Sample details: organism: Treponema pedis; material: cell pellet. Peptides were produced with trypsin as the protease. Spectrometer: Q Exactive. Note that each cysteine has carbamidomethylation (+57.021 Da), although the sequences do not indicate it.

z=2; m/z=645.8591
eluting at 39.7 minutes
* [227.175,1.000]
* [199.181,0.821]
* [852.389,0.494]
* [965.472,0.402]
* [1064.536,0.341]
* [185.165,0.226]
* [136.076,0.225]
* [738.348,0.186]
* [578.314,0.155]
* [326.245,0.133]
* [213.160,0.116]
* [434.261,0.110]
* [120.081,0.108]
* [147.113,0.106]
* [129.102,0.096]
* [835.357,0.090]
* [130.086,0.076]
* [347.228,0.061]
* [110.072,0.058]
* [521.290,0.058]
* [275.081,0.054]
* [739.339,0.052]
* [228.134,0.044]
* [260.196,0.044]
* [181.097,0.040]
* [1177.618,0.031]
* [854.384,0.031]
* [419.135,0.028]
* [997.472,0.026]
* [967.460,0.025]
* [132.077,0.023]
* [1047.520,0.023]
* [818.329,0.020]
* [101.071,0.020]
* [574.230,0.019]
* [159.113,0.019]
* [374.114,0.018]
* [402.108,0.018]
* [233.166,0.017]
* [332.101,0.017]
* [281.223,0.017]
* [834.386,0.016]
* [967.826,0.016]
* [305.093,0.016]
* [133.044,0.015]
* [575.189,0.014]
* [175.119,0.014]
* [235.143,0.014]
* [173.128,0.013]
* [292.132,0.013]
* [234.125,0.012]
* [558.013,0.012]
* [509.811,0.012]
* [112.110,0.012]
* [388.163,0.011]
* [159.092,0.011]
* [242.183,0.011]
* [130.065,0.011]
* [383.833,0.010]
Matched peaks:
m/z 147.113: y1 +K
m/z 260.196: y2 +L
m/z 347.228: y3 +S
m/z 434.261: y4 +S
m/z 521.290: y5 +S
m/z 578.314: y6 +G
m/z 738.348: y7 +C
m/z 852.389: y8 +N
m/z 965.472: y9 +I
m/z 1064.536: y10 +V
m/z 1177.618: y11 +L
m/z 227.175: b2 +IL
m/z 326.245: b3 +V
m/z 129.102: y1-H2O
m/z 130.086: y1-NH3
m/z 834.386: y8-H2O
m/z 835.357: y8-NH3
m/z 1047.520: y10-NH3
m/z 199.181: a2
m/z 185.165: int LV-CO
m/z 213.160: int LV
m/z 228.134: int IN
m/z 275.081: int NC
m/z 305.093: int CGS
m/z 332.101: int NCG
m/z 388.163: int INC
m/z 419.135: int NCGS
m/z 133.044: C(cam) immonium
Peptide call: ILVINCGSSSLK, 0.99
Elemental formula: C55H99N15O18S; Theoretical neutral mass: 1289.7013 Da; Error: +1.8 ppm; Explained intensity: 84%; Precursor neutral mass: 1289.704 Da